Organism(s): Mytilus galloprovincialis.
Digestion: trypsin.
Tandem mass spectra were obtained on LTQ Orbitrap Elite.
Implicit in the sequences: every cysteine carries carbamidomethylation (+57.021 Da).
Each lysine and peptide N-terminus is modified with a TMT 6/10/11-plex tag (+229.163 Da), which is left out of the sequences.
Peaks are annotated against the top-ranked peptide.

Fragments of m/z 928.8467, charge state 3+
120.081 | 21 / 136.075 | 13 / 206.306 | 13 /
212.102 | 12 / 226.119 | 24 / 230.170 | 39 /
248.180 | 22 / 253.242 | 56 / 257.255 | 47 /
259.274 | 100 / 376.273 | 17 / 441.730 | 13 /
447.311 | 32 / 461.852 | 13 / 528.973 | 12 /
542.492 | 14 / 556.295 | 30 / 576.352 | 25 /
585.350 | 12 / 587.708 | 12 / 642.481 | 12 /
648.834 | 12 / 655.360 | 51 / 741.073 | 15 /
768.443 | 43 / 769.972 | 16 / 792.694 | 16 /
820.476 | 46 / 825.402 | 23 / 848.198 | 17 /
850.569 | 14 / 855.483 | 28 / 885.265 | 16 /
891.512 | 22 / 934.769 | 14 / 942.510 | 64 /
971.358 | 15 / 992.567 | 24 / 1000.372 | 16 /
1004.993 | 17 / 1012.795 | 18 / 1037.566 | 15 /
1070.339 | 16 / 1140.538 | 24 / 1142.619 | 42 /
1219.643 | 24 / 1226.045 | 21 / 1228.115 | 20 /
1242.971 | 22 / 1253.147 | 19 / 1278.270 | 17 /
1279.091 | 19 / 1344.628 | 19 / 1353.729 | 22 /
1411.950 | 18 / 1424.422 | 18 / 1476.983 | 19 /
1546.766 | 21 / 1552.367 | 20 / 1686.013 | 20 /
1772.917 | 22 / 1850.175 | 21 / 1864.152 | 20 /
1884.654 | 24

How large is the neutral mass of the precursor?
The expression (m/z − 1.00728) × 3 evaluates to 2783.518 Da.

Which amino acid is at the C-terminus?
The residue is lysine (K).

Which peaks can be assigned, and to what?
376.273: y1 +K
447.311: y2 +A
576.352: y3 +E
820.476: y5 +LM
891.512: y6 +A
992.567: y7 +T
556.295: b2 +YY
655.360: b3 +V
768.443: b4 +L
855.483: b5 +S
942.510: b6 +S
1142.619: b8 +LS
1353.729: b10 +PN
136.075: immonium Y
230.170: tag ion

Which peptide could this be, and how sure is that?
1. YYVLSSLSPNPQTLTALMEAK | 0.99

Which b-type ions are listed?
b2, b3, b4, b5, b6, b8 and b10.

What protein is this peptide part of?
Microtubule-associated protein 1 (MGAL_10B001951, A0A8B6FCP0), residues 1445 to 1465.

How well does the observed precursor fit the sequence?
The expected m/z is 928.8468, making the error -0.1 ppm.